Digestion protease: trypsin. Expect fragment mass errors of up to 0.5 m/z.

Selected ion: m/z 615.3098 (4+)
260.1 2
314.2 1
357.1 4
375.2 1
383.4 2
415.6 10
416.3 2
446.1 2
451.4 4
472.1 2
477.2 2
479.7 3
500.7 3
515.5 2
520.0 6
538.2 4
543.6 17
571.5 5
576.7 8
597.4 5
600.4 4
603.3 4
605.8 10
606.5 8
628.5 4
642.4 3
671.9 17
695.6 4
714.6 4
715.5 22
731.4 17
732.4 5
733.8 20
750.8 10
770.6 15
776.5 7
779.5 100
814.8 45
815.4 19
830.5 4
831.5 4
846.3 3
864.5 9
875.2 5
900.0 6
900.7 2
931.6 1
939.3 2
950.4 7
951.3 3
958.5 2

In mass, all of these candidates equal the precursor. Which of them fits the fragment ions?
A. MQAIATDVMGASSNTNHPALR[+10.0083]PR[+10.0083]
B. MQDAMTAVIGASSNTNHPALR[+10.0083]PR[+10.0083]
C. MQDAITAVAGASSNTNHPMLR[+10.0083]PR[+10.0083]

MQDAITAVAGASSNTNHPMLR[+10.0083]PR[+10.0083], option C. Ion matches (b and y): 11 for A, 8 for B and 25 for C.

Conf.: high
Identified fragments: 260.1: b2, 357.1: b3-H2O, 415.6: b8^2+, 543.6: y15^3+ or y4-H2O, 671.9: y11^2+ or y19^3+, 715.5: y12^2+, 731.4: b7, 732.4: b7 isotope, 733.8: y21^3+, 750.8: y13^2+, 770.6: y14-H2O^2+ or y22-H2O^3+, 779.5: y14^2+, 814.8: y15^2+, 830.5: b8, 864.5: y16^2+, 900.0: y17^2+, 950.4: y18^2+, 958.5: b10